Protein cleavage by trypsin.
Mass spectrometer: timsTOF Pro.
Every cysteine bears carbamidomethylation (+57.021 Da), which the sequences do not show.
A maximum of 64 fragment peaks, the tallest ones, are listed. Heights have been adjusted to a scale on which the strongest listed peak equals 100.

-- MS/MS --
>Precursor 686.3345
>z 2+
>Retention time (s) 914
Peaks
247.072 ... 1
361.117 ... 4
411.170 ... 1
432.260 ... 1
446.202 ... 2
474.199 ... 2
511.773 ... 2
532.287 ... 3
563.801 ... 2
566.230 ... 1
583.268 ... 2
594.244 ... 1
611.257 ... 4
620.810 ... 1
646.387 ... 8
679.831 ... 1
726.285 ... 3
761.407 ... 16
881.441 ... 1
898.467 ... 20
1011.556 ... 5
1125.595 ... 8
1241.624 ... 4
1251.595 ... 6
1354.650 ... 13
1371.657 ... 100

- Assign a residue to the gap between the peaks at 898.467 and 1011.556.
  The gap comes to 113.089. The residue that fits is leucine or isoleucine (L/I), residue mass 113.084.

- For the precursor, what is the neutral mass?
  1370.654 Da, the result of (m/z minus 1.00728) times 2.

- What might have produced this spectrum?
  MDNIHDTLSGLR
Assignment confidence: very strong
Other contenders: none

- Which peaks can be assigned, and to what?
    247.072 b2
  361.117 b3
  432.260 y4
  446.202 a4
  474.199 b4
  594.244 b5-NH3
  611.257 b5
  620.810 y11++
  646.387 y6
  726.285 b6
  761.407 y7
  881.441 y8-NH3
  898.467 y8
  1011.556 y9
  1125.595 y10
  1371.657 precursor

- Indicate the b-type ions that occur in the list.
  b2, b3, b4, b5 and b6.

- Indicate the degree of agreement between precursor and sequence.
  Error in ppm: -5.0 (calculated m/z 686.3379).

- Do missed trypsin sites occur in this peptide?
  None were missed.

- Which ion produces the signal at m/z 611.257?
  m/z: 611.257 | Ion: b5 | Description: the first 5 residues (MDNIH), charge 1+